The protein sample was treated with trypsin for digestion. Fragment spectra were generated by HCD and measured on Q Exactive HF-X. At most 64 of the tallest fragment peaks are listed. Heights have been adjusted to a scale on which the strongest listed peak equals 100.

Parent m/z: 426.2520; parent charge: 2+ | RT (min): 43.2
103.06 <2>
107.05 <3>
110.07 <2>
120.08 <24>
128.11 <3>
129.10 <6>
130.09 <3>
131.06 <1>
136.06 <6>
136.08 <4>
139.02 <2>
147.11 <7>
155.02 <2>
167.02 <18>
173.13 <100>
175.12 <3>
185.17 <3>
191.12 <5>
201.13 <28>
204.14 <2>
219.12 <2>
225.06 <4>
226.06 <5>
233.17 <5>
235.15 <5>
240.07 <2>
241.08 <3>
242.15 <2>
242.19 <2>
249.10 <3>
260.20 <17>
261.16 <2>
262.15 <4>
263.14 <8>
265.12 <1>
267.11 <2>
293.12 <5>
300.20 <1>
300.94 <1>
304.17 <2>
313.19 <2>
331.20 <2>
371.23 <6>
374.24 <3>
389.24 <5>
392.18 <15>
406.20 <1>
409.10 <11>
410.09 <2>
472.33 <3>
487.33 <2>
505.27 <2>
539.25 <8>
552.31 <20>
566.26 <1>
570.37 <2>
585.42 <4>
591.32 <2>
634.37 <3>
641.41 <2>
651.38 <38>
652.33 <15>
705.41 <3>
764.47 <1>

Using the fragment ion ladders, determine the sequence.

Neutral mass 850.489 Da (precursor m/z 426.2520, 2+).

y ladder (C-terminus first), start = water + proton (19.018):
y1 147.11: +128.09 = K
y2 260.20: +113.09 = L/I
y3 389.24: +129.04 = E
y4 552.31: +163.07 = Y
y5 651.38: +99.07 = V
y6 764.47: +113.09 = L/I
Subtract the last y ion from the whole peptide (MH+): 87.03 = S

The b series goes from the N-terminus, and its starting value is a proton (1.007):
b2 201.13: +200.12 = a gap that fits L/I + S, or T + V (order open)
b3 300.20: +99.07 = V

For the matched peptide, SLVYELK, the calculated mass is 850.480 Da. The steps do not tell L from I, so the letters chosen there are not shown by the ladders.

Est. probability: 99%
Marked peaks: y1 = 147.11; y2 = 260.20; y3 = 389.24; y4 = 552.31; y5 = 651.38; y6 = 764.47; b2 = 201.13; b3 = 300.20; y1-H2O = 129.10; y1-NH3 = 130.09; y2-H2O = 242.19; y3-H2O = 371.23; a2 = 173.13; int(VY-CO) = 235.15; int(VY) = 263.14; int(YE-CO) = 265.12; int(YE) = 293.12; int(VYE) = 392.18; int(YEL) = 406.20; int(LVYE) = 505.27; Imm-Y = 136.08
Looks chimeric with: FAM(ox)IGLGK, 2+, precursor 426.74. Ions: y2 = 204.14; b2 = 219.12; y4 = 374.24; y5 = 487.33; y6 = 634.37; y7 = 705.41